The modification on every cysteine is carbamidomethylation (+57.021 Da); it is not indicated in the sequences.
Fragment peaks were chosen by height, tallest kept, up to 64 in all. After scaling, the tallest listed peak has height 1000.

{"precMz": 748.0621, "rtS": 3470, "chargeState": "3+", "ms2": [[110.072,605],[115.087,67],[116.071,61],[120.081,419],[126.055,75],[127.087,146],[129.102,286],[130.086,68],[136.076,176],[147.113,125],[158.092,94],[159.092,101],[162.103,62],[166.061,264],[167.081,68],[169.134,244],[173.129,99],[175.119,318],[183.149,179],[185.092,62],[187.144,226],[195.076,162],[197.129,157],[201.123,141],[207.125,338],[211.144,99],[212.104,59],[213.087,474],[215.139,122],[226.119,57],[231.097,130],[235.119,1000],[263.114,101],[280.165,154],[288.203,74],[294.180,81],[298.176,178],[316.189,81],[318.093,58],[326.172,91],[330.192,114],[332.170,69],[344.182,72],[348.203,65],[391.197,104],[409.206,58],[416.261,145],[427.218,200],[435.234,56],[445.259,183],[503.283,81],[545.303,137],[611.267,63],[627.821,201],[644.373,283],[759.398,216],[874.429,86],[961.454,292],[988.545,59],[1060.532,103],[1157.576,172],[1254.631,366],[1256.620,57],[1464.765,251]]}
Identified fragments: 175.12 y1; 288.20 y2; 416.26 y3; 545.30 y4; 644.37 y5; 759.40 y6; 874.43 y7; 961.45 y8; 1060.53 y9; 1157.58 y10; 1254.63 y11; 627.82 y11(2+); 1464.77 y13; 231.10 b2; 344.18 b3; 988.55 b9; 158.09 y1-NH3; 213.09 b2-H2O; 326.17 b3-H2O; 427.22 b4-H2O; 316.19 a3; 169.13 int. VP-CO; 173.13 int. TV-CO; 183.15 int. PL-CO; 187.14 int. TL-CO; 197.13 int. VP; 201.12 int. TV; 207.13 int. PH-CO; 211.14 int. PL; 215.14 int. TL; 235.12 int. PH; 280.17 int. TVP-H2O; 294.18 int. PPV; 298.18 int. TVP; 318.09 int. SDD; 332.17 int. PHP; 348.20 int. HPL; 435.23 int. TVPH; 611.27 int. PPVSDD; 110.07 Imm-H
Candidates:
1. [+42.0106]-STLTVPHPLPPVSDDVEQLR	99%
Molecular formula: C99H160N26O33; Matched intensity: 72%; Cleavages seen: 14 of 19; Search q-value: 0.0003; Measured neutral mass: 2241.164 Da; Order not shown by the fragments: S1-T2, T4-H7, P8-L9

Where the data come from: The sample was digested using trypsin. How were the ions fragmented? By HCD.